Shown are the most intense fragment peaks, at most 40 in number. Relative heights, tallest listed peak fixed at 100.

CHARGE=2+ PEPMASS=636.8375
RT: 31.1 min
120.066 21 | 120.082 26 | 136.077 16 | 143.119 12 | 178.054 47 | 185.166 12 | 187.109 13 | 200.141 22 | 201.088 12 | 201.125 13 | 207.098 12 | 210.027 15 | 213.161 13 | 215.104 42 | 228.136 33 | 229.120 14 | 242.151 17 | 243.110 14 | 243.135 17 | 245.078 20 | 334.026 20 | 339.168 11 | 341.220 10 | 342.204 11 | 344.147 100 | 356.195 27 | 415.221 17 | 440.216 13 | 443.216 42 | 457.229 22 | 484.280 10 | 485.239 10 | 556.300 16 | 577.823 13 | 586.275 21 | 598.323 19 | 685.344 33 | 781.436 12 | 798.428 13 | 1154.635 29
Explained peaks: b3 at 344.147, b4 at 443.216, b2 at 215.104, b6 at 685.344, int LQN at 356.195, int DEVI at 457.229, y1 at 120.066, a4 at 415.221, b5 at 556.300, b7 at 798.428, a2 at 187.109, int EVI at 342.204, int ELQN at 485.239, int IELQ at 484.280
Sequences that fit:
1. VDEVIELQNLT | 99%
PTMs: none | Monoisotopic mass: 1271.6609 Da | Explained intensity: 45% | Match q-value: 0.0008 | From protein: DNA-directed RNA polymerase subunit beta (rpoB, Q1Q128) | Protein's organism: Kuenenia stuttgartiensis | Peptide ends: one end was not made by the enzyme

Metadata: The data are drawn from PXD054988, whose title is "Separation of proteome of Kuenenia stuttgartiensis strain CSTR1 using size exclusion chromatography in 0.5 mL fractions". Sampled organism(s): Candidatus Kuenenia stuttgartensis. Sample conditions: run type: fraction series; strain: CSTR1; material: cell extract; extract: size exclusion fraction F3 (0.5 mL); fraction: F3. Proteolysis was carried out with trypsin. Run on Orbitrap Fusion, fragmented with HCD.